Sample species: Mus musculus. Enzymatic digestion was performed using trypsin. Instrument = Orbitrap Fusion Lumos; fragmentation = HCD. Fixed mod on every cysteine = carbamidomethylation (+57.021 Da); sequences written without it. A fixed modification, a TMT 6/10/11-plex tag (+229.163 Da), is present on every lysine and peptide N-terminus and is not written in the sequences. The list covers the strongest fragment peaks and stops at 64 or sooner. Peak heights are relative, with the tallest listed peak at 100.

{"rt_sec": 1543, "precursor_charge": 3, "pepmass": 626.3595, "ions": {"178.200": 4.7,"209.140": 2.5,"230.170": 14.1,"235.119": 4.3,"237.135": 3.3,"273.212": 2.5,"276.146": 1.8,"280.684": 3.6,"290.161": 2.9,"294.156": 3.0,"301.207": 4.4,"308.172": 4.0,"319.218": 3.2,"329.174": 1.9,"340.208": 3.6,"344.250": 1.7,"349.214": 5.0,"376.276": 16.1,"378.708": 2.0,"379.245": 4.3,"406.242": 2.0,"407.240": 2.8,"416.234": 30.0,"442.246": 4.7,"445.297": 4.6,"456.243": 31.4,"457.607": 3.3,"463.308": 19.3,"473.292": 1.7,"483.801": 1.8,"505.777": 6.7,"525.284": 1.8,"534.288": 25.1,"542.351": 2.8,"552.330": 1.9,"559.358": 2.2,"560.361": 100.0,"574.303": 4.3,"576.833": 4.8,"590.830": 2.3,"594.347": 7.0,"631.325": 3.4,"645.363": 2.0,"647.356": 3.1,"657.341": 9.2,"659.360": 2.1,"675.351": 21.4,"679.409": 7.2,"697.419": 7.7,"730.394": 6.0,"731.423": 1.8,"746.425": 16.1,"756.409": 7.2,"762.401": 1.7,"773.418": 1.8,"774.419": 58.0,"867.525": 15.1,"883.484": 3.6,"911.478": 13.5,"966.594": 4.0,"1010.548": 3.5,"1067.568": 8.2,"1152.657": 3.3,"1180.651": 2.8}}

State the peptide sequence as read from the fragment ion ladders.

The 3+ precursor at m/z 626.3595 corresponds to a neutral mass of 1876.057 Da.

Starting from water plus a proton (19.018), the y series reads from the C-terminus:
y1 376.276: +357.258 = K(+229.16)
y2 463.308: +87.032 = S
y3 560.361: +97.053 = P
y4 697.419: +137.058 = H
y6 867.525: +170.106 = possibly A + V, or G + L/I (order not shown)
y7 966.594: +99.069 = V
End of the y ladder to MH+: 910.47 = unidentified residues

b ions in order from the N-terminus, measured from a proton (1.007):
b1 301.207: +300.200 = A with the terminal +229.16
b2 416.234: +115.027 = possibly D
b4 574.303: +158.069 = possibly A + S, or G + T (order not shown)
b5 675.351: +101.048 = T
b6 774.419: +99.068 = V
b7 911.478: +137.059 = H
b8 1010.548: +99.070 = V
b9 1067.568: +57.020 = G
b10 1180.651: +113.083 = L/I

What the steps support is A<115.027><158.069>TVHVGLHPSK; they leave the rest open. Mass does not tell L from I, so L stands for either.

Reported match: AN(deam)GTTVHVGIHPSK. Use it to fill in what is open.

- N(deam): calculated 115.027, observed 115.027
- GT: calculated 158.069, observed 158.069
Calculated mass 1876.057 Da; observed 1876.057 Da.

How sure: very high, 99%
Marked peaks:
- y1, 376.28
- y2, 463.31
- y3, 560.36
- y3++, 280.68
- y4, 697.42
- y4++, 349.21
- y6, 867.53
- y7, 966.59
- y7++, 483.80
- y8++, 552.33
- y12++, 731.42
- b1, 301.21
- b2, 416.23
- b4, 574.30
- b5, 675.35
- b6, 774.42
- b7, 911.48
- b7++, 456.24
- b8, 1010.55
- b8++, 505.78
- b9, 1067.57
- b9++, 534.29
- b10, 1180.65
- b10++, 590.83
- b11++, 659.36
- y2-H2O, 445.30
- y3-H2O, 542.35
- y4-H2O, 679.41
- y4-H2O++, 340.21
- b5-H2O, 657.34
- b6-H2O, 756.41
- b9-H2O++, 525.28
- a1, 273.21
- a5, 647.36
- a6, 746.43
- a7, 883.48
- a10, 1152.66
- int. VH-CO, 209.14
- int. HP, 235.12
- int. VH, 237.14
- int. HVG, 294.16
- int. GIH, 308.17
- int. HVGI, 407.24
- cleaved tag, 230.17